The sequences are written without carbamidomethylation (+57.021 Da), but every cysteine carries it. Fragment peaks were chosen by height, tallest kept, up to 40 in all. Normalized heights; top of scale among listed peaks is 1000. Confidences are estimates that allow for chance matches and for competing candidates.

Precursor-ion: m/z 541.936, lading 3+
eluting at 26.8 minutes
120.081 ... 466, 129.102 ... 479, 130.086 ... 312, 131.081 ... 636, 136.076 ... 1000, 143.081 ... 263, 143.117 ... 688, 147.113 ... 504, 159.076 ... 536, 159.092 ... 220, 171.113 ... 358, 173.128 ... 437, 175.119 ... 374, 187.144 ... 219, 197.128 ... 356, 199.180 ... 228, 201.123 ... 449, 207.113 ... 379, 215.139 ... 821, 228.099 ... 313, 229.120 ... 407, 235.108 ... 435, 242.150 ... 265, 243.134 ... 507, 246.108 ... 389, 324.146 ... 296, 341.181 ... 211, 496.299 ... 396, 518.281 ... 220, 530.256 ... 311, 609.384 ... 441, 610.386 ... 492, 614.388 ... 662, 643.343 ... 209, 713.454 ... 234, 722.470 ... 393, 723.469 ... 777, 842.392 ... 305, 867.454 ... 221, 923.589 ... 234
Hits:
1. AYYHETVEILEEK (strong)
Modifications: none
Formula: C74H110N16O25
Monoisotopic mass: 1622.7828 Da
Cleavages seen: 3 of 12
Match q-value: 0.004
Observed mass: 1622.786 Da
Ion assignments:
120.081 ... 466 "?", 129.102 ... 479 "y(1)-H2O+", 130.086 ... 312 "y(1)-NH3+", 131.081 ... 636 "?", 136.076 ... 1000 "immonium Y", 143.081 ... 263 "?", 143.117 ... 688 "?", 147.113 ... 504 "y(1)+", 159.076 ... 536 "?", 159.092 ... 220 "?", 171.113 ... 358 "?", 173.128 ... 437 "?", 175.119 ... 374 "?", 187.144 ... 219 "?", 197.128 ... 356 "?", 199.180 ... 228 "?", 201.123 ... 449 "?", 207.113 ... 379 "a(2)+", 215.139 ... 821 "?", 228.099 ... 313 "?", 229.120 ... 407 "?", 235.108 ... 435 "b(2)+", 242.150 ... 265 "?", 243.134 ... 507 "?", 246.108 ... 389 "?", 324.146 ... 296 "?", 341.181 ... 211 "?", 496.299 ... 396 "?", 518.281 ... 220 "y(4)+", 530.256 ... 311 "?", 609.384 ... 441 "?", 610.386 ... 492 "?", 614.388 ... 662 "?", 643.343 ... 209 "?", 713.454 ... 234 "?", 722.470 ... 393 "?", 723.469 ... 777 "?", 842.392 ... 305 "?", 867.454 ... 221 "?", 923.589 ... 234 "?"
Likely also present: SASILIAHLR (2+, m/z 540.83): b(2)+ 159.076, y(1)+ 175.119, b(3)+ 246.108, y(4)+ 496.299, y(5)+ 609.384, y(6)+ 722.470

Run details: The proteins underwent trypsin digestion. Precursors were fragmented using HCD; instrument: Q Exactive HF.